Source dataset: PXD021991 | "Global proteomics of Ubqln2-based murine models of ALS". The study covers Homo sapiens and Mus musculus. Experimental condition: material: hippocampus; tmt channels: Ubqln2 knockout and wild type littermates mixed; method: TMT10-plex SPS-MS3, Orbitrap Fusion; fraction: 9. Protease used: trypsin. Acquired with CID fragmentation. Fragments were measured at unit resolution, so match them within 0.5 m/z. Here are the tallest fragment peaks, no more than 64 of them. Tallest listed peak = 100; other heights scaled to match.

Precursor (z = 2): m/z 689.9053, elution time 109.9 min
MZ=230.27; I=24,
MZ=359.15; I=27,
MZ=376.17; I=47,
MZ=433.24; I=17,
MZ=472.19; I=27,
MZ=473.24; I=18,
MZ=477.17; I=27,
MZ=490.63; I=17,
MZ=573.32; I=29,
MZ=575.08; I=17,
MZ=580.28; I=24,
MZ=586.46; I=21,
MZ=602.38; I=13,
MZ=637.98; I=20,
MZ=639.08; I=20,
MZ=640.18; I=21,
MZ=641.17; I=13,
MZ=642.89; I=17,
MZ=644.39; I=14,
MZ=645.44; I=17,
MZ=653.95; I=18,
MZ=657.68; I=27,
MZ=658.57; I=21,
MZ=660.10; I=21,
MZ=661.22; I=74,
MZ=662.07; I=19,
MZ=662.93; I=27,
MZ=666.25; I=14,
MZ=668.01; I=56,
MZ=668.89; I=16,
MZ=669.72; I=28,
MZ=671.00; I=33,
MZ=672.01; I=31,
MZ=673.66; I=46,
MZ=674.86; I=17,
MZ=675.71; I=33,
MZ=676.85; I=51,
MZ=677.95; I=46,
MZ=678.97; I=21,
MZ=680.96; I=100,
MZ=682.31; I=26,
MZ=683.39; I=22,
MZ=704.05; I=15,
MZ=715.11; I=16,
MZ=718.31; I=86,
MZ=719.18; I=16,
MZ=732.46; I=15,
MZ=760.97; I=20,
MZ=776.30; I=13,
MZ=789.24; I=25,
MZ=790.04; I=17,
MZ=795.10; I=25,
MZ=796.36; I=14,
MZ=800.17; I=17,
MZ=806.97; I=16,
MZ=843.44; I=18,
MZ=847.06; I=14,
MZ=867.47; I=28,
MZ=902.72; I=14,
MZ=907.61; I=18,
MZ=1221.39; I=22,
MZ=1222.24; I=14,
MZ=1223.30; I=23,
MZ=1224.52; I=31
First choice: (+229.16)-ELMDAITK(+229.16) (firm)
Modified residues: a TMT 6/10/11-plex tag on the N-terminus and a TMT 6/10/11-plex tag on K8 | Chemical formula: C55[13C]8H109N11[15N]2O18S | Calculated monoisotopic mass: 1377.7943 Da | Bonds covered: 7 of 7 | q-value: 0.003 | Measured neutral mass: 1377.796 Da
Labelled peaks:
376.17,y1
477.17,y2
661.22,y4
776.30,y5
359.15,b1
472.19,b2
718.31,b4
789.24,b5
573.32,y3-NH3
680.96,parent-H2O^2
662.07,y4+i
719.18,b4+i